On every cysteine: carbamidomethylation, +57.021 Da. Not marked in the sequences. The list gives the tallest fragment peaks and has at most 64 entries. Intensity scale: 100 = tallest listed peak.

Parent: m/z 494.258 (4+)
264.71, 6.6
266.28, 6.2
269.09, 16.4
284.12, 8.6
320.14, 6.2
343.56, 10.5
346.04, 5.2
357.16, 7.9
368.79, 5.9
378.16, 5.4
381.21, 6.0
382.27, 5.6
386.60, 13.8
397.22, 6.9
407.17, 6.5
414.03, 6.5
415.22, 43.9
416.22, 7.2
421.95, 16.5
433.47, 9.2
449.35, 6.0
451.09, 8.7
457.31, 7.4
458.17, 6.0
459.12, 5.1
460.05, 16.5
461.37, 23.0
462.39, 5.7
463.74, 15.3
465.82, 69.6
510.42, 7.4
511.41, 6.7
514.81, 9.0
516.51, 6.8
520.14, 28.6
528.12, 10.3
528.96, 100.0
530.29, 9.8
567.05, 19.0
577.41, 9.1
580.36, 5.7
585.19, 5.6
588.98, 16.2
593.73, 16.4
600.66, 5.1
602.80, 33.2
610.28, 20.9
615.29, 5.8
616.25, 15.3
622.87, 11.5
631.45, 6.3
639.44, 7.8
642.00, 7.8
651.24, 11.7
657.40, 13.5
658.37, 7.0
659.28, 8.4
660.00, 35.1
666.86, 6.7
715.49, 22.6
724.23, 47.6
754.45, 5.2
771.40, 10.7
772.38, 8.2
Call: DERKALETLFNELMHK - 99%
Mods: none
Theoretical neutral mass: 1973.0040 Da
Intensity explained: 38%
Bond coverage: 9 of 15
Protein: Mannose-6-phosphate isomerase (pmi40, O43014)
Neutral mass: 1973.003 Da
Residues whose order the peaks leave open: D1-L6, H15-K16
Assigned peaks:
264.71, 6.6 = n/a
266.28, 6.2 = n/a
269.09, 16.4 = n/a
284.12, 8.6 = y2
320.14, 6.2 = n/a
343.56, 10.5 = n/a
346.04, 5.2 = n/a
357.16, 7.9 = n/a
368.79, 5.9 = n/a
378.16, 5.4 = n/a
381.21, 6.0 = n/a
382.27, 5.6 = n/a
386.60, 13.8 = n/a
397.22, 6.9 = y3-H2O
407.17, 6.5 = n/a
414.03, 6.5 = n/a
415.22, 43.9 = y3
416.22, 7.2 = y3 M+1
421.95, 16.5 = b7²⁺
433.47, 9.2 = n/a
449.35, 6.0 = n/a
451.09, 8.7 = n/a
457.31, 7.4 = n/a
458.17, 6.0 = n/a
459.12, 5.1 = n/a
460.05, 16.5 = n/a
461.37, 23.0 = n/a
462.39, 5.7 = n/a
463.74, 15.3 = n/a
465.82, 69.6 = n/a
510.42, 7.4 = n/a
511.41, 6.7 = n/a
514.81, 9.0 = n/a
516.51, 6.8 = y8²⁺
520.14, 28.6 = n/a
528.12, 10.3 = y4
528.96, 100.0 = b9²⁺
530.29, 9.8 = n/a
567.05, 19.0 = y9²⁺
577.41, 9.1 = n/a
580.36, 5.7 = n/a
585.19, 5.6 = n/a
588.98, 16.2 = n/a
593.73, 16.4 = n/a
600.66, 5.1 = n/a
602.80, 33.2 = b10²⁺
610.28, 20.9 = n/a
615.29, 5.8 = n/a
616.25, 15.3 = n/a
622.87, 11.5 = n/a
631.45, 6.3 = y10²⁺
639.44, 7.8 = n/a
642.00, 7.8 = n/a
651.24, 11.7 = n/a
657.40, 13.5 = y5
658.37, 7.0 = y5 M+1
659.28, 8.4 = b11²⁺
660.00, 35.1 = n/a
666.86, 6.7 = n/a
715.49, 22.6 = n/a
724.23, 47.6 = b12²⁺
754.45, 5.2 = n/a
771.40, 10.7 = y6
772.38, 8.2 = n/a

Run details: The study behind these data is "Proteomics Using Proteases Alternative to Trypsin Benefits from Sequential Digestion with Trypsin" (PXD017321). Derived from Schizosaccharomyces pombe OY26. The peptide ions were fragmented by CID; the mass spectrometer was LTQ Orbitrap Elite. Low-resolution MS/MS; allow 0.5 m/z on fragment masses.